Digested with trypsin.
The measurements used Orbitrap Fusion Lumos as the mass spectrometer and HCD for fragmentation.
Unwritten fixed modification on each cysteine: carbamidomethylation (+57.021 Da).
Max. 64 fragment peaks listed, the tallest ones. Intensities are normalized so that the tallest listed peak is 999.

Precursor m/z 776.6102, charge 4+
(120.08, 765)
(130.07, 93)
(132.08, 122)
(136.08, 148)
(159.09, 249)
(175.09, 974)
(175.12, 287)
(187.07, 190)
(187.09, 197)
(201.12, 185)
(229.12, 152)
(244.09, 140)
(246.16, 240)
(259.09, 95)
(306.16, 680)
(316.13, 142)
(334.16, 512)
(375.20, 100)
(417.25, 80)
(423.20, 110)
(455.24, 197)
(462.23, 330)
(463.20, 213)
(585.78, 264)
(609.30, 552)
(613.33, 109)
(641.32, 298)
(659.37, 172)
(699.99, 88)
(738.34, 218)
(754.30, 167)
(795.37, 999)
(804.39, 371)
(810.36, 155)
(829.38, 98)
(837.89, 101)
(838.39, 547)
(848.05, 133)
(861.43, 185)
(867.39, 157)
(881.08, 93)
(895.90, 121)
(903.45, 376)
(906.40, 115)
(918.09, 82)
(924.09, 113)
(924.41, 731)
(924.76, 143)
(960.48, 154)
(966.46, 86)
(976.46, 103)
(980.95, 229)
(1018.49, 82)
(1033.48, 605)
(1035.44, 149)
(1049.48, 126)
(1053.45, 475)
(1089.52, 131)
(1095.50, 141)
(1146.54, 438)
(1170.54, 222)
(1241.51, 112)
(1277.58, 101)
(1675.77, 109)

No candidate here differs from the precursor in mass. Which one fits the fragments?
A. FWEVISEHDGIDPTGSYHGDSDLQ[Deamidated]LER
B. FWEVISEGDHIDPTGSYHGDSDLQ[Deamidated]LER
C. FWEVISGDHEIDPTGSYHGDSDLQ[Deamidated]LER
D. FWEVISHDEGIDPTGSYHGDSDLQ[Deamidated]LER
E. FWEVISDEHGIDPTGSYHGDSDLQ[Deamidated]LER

E fits best.

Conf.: 0.95
Peak labels: {"imm. F": 120.08, "imm. Y": 136.08, "imm. W": 159.09, "y1": 175.12, "a2": 306.16, "b2": 334.16, "y3": 417.25, "int HGID": 423.20, "b3": 463.20, "y10 2+": 585.78, "y5": 659.37, "y19 3+": 699.99, "y22 3+": 810.36, "y15-H2O 2+": 829.38, "y15 2+": 838.39, "y23 3+": 848.05, "y7": 861.43, "y24 3+": 881.08, "y16 2+": 895.90, "y25 3+": 924.09, "y8": 976.46, "y18 2+": 980.95, "y9": 1033.48, "y19 2+": 1049.48, "y10": 1170.54, "y15": 1675.77}